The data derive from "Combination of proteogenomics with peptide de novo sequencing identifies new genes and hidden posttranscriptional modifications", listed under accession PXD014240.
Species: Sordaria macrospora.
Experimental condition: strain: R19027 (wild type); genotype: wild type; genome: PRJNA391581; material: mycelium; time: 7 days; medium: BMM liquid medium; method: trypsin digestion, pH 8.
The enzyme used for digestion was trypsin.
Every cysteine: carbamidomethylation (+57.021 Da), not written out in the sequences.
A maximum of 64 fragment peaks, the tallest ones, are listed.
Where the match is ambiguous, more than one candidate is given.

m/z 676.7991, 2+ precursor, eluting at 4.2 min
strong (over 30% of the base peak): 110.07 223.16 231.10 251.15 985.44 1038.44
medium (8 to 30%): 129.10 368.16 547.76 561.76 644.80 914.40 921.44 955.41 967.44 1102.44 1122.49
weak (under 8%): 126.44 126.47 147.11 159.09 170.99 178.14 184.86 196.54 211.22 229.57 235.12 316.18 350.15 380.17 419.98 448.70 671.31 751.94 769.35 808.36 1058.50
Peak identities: 231.10 (y2 +PD) | 368.16 (y3 +H) | 769.35 (y8) | 955.41 (y10 +GE) | 1102.44 (y11 +M[Oxidation]) | 251.15 (b2 +HI) | 914.40 (b9) | 985.44 (b10 +A) | 1122.49 (b11 +H) | 561.76 (b11++) | 350.15 (y3-H2O) | 1038.44 (y11-CH4SO) | 380.17 (b3-H2O) | 448.70 (b9-H2O++) | 921.44 (b10-CH4SO) | 967.44 (b10-H2O) | 1058.50 (b11-CH4SO) | 223.16 (a2) | 644.80 (precursor-CH4SO++) | 235.12 (internal-HP)
Top hit: HIM[Oxidation]GEATSAAHPD - secure
Molecular formula: C55H85N17O21S
Calculated mass: 1351.5827 Da
Precursor mass error: +0.7 ppm
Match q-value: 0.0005
Protein: DNA ligase (SMACR_00082, A0A8S8ZKB7)
Location: 223-235
Species: Sordaria macrospora
Neutral mass: 1351.584 Da
Peptide ends: one end was not made by the enzyme
Stretches of unproven order: H1-I2, G4-E5, A6-A9, P12-D13